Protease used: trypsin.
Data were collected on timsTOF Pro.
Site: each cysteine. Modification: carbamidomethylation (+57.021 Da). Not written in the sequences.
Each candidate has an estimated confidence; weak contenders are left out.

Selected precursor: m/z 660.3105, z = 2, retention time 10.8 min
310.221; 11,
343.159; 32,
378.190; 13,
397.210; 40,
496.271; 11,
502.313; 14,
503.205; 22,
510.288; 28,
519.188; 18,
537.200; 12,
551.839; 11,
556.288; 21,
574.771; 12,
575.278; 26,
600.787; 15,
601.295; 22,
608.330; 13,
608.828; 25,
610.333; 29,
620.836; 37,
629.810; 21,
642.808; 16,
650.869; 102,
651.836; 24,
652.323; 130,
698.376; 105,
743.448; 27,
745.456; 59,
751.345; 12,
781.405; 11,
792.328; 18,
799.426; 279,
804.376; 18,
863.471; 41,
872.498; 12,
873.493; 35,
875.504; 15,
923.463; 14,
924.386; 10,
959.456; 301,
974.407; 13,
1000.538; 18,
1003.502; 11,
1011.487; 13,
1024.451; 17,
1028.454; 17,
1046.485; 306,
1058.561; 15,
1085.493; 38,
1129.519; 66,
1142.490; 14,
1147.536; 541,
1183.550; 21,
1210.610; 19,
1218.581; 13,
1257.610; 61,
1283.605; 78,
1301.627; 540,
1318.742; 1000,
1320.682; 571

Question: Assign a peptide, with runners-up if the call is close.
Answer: TATSCTSTLSYK
Est. probability: 0.99
Alternative assignments: none close

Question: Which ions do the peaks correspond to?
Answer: 1147.536 (y10+), 1046.485 (y9+), 959.456 (y8+), 799.426 (y7+), 698.376 (y6+), 1129.519 (y10-H2O+), 397.210 (y3+), 343.159 (b4-H2O+), 792.328 (b8-H2O+), 600.787 (y11-H2O++), 1218.581 (y11+), 781.405 (y7-H2O+)

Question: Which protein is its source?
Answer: Uncharacterized protein (L915_08515, W2GXD3), residues 1453 to 1464 (other genes whose proteins hold it: 1).

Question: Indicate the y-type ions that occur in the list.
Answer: y3, y6, y7, y8, y9, y10 and y11.